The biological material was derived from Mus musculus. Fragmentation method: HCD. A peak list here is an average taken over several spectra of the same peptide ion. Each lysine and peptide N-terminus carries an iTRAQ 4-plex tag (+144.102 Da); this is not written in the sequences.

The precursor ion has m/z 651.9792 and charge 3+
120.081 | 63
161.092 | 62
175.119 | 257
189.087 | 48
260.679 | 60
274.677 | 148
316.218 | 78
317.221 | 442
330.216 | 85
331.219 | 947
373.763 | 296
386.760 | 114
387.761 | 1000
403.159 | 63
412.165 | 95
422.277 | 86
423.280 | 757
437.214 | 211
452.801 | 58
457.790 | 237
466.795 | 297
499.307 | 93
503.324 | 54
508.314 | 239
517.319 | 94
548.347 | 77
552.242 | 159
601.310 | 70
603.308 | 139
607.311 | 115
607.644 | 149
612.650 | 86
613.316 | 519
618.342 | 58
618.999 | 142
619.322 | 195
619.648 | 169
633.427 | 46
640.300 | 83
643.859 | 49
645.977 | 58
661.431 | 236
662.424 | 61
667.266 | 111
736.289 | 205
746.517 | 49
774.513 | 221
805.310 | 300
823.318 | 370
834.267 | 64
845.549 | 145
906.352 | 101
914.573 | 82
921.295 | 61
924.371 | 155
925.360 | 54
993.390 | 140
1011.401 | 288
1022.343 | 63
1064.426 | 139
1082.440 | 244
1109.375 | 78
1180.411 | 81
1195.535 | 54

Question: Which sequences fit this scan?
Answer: KMLLASTSS[Phospho]DDFDR
Probability: 0.98

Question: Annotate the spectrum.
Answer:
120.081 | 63 [Imm-F]
161.092 | 62 [ST-CO internal]
175.119 | 257 [y1]
189.087 | 48 [ST internal]
260.679 | 60 [?]
274.677 | 148 [b2++]
316.218 | 78 [?]
317.221 | 442 [?]
330.216 | 85 [?]
331.219 | 947 [b3++]
373.763 | 296 [?]
386.760 | 114 [?]
387.761 | 1000 [b4++]
403.159 | 63 [?]
412.165 | 95 [y7-H3PO4++]
422.277 | 86 [?]
423.280 | 757 [b5++]
437.214 | 211 [y3]
452.801 | 58 [?]
457.790 | 237 [b6-H2O++]
466.795 | 297 [b6++]
499.307 | 93 [?]
503.324 | 54 [?]
508.314 | 239 [b7-H2O++]
517.319 | 94 [b7++]
548.347 | 77 [b2]
552.242 | 159 [y4]
601.310 | 70 [?]
603.308 | 139 [?]
607.311 | 115 [?]
607.644 | 149 [?]
612.650 | 86 [?]
613.316 | 519 [?]
618.342 | 58 [?]
618.999 | 142 [?]
619.322 | 195 [parent-H3PO4+++]
619.648 | 169 [parent-H3PO4+++ M+1]
633.427 | 46 [?]
640.300 | 83 [?]
643.859 | 49 [?]
645.977 | 58 [parent-H2O+++]
661.431 | 236 [b3]
662.424 | 61 [b3 M+1]
667.266 | 111 [y5]
736.289 | 205 [y6-H3PO4]
746.517 | 49 [a4]
774.513 | 221 [b4]
805.310 | 300 [?]
823.318 | 370 [y7-H3PO4]
834.267 | 64 [y6]
845.549 | 145 [b5]
906.352 | 101 [?]
914.573 | 82 [b6-H2O]
921.295 | 61 [y7]
924.371 | 155 [y8-H3PO4]
925.360 | 54 [y8-H3PO4 M+1]
993.390 | 140 [?]
1011.401 | 288 [y9-H3PO4]
1022.343 | 63 [y8]
1064.426 | 139 [?]
1082.440 | 244 [y10-H3PO4]
1109.375 | 78 [y9]
1180.411 | 81 [y10]
1195.535 | 54 [y11-H3PO4]